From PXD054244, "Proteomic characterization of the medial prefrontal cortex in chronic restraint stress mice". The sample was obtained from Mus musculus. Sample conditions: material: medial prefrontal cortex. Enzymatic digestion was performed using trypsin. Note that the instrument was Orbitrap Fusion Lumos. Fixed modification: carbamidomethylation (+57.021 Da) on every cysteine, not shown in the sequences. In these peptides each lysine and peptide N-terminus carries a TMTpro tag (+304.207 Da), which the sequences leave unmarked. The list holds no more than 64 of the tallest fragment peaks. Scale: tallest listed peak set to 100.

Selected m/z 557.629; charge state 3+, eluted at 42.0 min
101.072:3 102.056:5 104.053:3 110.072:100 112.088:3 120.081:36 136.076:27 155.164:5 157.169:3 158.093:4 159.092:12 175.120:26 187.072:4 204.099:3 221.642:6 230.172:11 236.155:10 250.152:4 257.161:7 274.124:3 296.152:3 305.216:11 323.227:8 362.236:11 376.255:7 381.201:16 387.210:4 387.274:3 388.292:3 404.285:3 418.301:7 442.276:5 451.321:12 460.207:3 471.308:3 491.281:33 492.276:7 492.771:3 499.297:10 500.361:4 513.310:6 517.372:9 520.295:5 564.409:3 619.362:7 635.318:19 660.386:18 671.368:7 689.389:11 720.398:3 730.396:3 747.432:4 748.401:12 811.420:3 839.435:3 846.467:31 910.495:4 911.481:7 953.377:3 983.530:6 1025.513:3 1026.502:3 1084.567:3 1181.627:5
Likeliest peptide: GHFDYQSLLMR
Confidence: 99%
Formula: C69[13C]7H116N18[15N]2O20S; Calculated monoisotopic mass: 1669.8571 Da; Matched intensity: 45%; Cleavages seen: 6 of 10; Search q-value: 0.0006; Source protein: Ubiquitin-conjugating enzyme E2 Z (Ube2z, Q3UE37); Protein positions: 308-318; Organism: Mus musculus; Order not shown by the fragments: Y5-Q6, S7-M10
Assignments:
- 101.072: imm(Q)
- 104.053: imm(M)
- 110.072: imm(H)
- 112.088: imm(R-17)
- 120.081: imm(F)
- 136.076: imm(Y)
- 158.093: y_1-17
- 175.120: y_1
- 250.152: b_2^2
- 305.216: tag ion
- 362.236: b_1
- 381.201: b_4^2
- 499.297: b_2
- 619.362: y_5
- 730.396: y_6-17
- 910.495: y_7
- 1025.513: y_8